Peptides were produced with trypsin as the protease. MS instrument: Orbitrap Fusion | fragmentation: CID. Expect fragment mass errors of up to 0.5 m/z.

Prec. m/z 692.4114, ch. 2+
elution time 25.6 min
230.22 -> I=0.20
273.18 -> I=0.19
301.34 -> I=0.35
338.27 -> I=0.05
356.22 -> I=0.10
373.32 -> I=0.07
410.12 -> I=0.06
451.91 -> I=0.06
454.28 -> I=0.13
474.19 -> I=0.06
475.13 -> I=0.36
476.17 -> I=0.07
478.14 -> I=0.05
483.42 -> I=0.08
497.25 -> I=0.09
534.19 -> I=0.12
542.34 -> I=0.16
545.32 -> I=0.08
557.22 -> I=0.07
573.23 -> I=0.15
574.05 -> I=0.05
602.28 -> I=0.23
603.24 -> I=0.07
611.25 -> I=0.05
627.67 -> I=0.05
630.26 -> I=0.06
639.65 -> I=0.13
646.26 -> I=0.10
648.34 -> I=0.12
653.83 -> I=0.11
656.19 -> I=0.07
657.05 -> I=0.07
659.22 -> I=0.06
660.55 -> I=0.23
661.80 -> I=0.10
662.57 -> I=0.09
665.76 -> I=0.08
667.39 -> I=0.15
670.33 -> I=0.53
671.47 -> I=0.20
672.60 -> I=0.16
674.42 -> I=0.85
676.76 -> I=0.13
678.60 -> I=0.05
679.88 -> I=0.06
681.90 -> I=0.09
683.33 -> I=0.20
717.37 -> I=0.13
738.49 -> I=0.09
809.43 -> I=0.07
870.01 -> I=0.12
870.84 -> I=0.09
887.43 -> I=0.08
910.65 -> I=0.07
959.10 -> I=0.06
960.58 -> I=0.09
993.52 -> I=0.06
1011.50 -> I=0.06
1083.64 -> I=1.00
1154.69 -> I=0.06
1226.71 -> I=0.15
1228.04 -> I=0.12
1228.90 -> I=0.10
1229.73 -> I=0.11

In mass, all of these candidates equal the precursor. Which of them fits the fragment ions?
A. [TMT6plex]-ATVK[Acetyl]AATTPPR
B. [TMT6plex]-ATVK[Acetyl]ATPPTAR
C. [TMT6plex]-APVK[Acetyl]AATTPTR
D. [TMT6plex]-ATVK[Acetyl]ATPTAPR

C fits best.

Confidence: firm, 99%
Fragment ions: y3+ +PTR 373.32; y4+ +T 474.19; y6+ +AT 646.26; y7+ +A 717.37; y8+ +K[Acetyl] 887.43; y10+ +PV 1083.64; y10++ 542.34; b1+ +[TMT6plex]-A 301.34; b3+ +PV 497.25; b4+ +K[Acetyl] 667.39; b5+ +A 738.49; b6+ +A 809.43; b7+ +T 910.65; b8+ +T 1011.50; y3-NH3+ 356.22; y5-H2O+ 557.22; b8-H2O+ 993.52; a1+ 273.18; precursor-H2O++ 683.33